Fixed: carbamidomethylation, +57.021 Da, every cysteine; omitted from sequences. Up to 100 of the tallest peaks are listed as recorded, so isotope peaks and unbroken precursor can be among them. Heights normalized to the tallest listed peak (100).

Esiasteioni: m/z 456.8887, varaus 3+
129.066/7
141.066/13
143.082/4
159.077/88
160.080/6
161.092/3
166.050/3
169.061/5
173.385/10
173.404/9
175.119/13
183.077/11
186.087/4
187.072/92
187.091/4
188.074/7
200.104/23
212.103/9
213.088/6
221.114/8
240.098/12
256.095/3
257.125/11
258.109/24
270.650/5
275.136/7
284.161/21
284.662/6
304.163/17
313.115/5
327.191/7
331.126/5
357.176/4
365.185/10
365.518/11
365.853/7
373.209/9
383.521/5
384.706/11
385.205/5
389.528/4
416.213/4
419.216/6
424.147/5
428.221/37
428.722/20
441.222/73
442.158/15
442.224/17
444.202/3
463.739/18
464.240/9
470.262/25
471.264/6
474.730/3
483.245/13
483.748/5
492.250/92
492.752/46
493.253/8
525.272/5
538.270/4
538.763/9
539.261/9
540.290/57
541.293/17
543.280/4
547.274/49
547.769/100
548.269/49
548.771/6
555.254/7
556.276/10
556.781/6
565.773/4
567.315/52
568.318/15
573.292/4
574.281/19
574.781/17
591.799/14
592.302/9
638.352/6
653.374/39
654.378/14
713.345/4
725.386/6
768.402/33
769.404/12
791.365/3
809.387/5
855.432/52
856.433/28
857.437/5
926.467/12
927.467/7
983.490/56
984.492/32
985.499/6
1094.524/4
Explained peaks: 175.119 is y1 +R; 304.163 is y2 +E; 441.222 is y3 +H; 221.114 is y3 2+; 540.290 is y4 +V; 270.650 is y4 2+; 653.374 is y5 +L; 327.191 is y5 2+; 768.402 is y6 +D; 384.706 is y6 2+; 855.432 is y7 +S; 428.221 is y7 2+; 926.467 is y8 +A; 463.739 is y8 2+; 983.490 is y9 +G; 492.250 is y9 2+; 556.276 is y10 2+ +Q; 591.799 is y11 2+ +A; 187.072 is b2 +DA; 258.109 is b3 +A; 419.216 is y7-H2O 2+; 483.245 is y9-H2O 2+; 1094.524 is y10-NH3; 547.274 is y10-H2O 2+; 547.769 is y10-NH3 2+; 169.061 is b2-H2O; 240.098 is b3-H2O; 159.077 is a2; 129.066 is int. GA; 143.082 is int. AA; 186.087 is int. QG; 200.104 is int. AQ; 257.125 is int. AQG; 331.126 is int. GASD; 160.080 is a2 isotope; 188.074 is b2 isotope; 385.205 is y6 2+ isotope; 428.722 is y7 2+ isotope; 442.224 is y3 isotope; 464.240 is y8 2+ isotope; 483.748 is y9-H2O 2+ isotope; 492.752 is y9 2+ isotope; 493.253 is y9 2+ 2nd isotope; 541.293 is y4 isotope; 548.269 is y10-NH3 2+ isotope; 548.771 is y10-NH3 2+ 2nd isotope; 556.781 is y10 2+ isotope; 592.302 is y11 2+ isotope; 654.378 is y5 isotope; 769.404 is y6 isotope; 856.433 is y7 isotope; 857.437 is y7 2nd isotope; 927.467 is y8 isotope; 984.492 is y9 isotope; 985.499 is y9 2nd isotope
ID: DAAQGASDLVHER (confidence 99%)
Elemental formula: C55H89N19O22
Calculated mass: 1367.6430 Da
Precursor mass error: +1.0 ppm
Taxon: Ferrimicrobium acidiphilum
Probable co-eluting peptide: TSIAAEASAPPPEK [z=3] - 373.209 is b4; 470.262 is y4; 567.315 is y5; 573.292 is b6; 638.352 is y6; 725.386 is y7

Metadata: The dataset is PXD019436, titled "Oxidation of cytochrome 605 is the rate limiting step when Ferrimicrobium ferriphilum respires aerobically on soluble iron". The material is from Ferrimicrobium acidiphilum DSM 19497. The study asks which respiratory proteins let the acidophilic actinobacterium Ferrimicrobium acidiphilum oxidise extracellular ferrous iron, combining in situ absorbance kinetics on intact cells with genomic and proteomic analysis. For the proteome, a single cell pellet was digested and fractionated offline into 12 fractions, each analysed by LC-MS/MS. Sample details: run type: fraction series; strain: DSM 19497; material: cells; fraction: basic reverse phase fraction 02. Peptides were generated by digestion with trypsin. For these measurements the instrument was Orbitrap Fusion and fragmentation was done by HCD.